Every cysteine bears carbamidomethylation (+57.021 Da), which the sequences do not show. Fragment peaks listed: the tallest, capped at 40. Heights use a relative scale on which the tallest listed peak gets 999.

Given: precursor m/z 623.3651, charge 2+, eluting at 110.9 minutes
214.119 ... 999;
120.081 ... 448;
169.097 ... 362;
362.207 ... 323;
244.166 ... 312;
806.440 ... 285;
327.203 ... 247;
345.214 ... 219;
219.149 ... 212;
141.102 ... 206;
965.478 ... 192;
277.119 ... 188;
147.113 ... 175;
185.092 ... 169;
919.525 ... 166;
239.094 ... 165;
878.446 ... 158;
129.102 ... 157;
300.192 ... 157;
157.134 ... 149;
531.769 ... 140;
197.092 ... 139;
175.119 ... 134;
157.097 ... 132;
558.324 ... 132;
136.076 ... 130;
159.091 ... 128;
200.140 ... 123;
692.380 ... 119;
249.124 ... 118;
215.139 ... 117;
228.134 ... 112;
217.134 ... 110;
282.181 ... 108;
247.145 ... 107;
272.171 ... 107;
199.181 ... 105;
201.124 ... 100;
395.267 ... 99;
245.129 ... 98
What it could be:
  VNLINFTVTPK, 0.99
Monoisotopic mass: 1244.7129 Da
Error: +2.2 ppm
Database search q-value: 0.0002
Protein match: AAA+ ATPase domain-containing protein (CHLRE_06g265950v5, A0A2K3DN16)
Position in protein: 3888-3898
Taxon: Chlamydomonas reinhardtii
Precursor neutral mass: 1244.716 Da
Order not shown by the fragments: V1-N2, N5-V8
Peak assignments: immonium F (120.081), y1-H2O+ (129.102), y1+ (147.113), b2-NH3+ (197.092), b2+ (214.119), y2+ (244.166), b3+ (327.203), y3+ (345.214), y7+ (806.440), y8+ (919.525)

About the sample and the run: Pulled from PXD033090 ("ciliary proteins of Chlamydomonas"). Taxon: Chlamydomonas reinhardtii. The study asks how different transition zone proteins control the protein composition of cilia in Chlamydomonas reinhardtii. Cilia were isolated from wild type and three transition zone mutants (tctn1, cep290, nphp4) and profiled by label-free proteomics. Sample conditions: strain: 21gr (CC-1690, mt+); genotype: wild type; material: cilia. Digestion: trypsin. Acquisition: HCD on Q Exactive HF.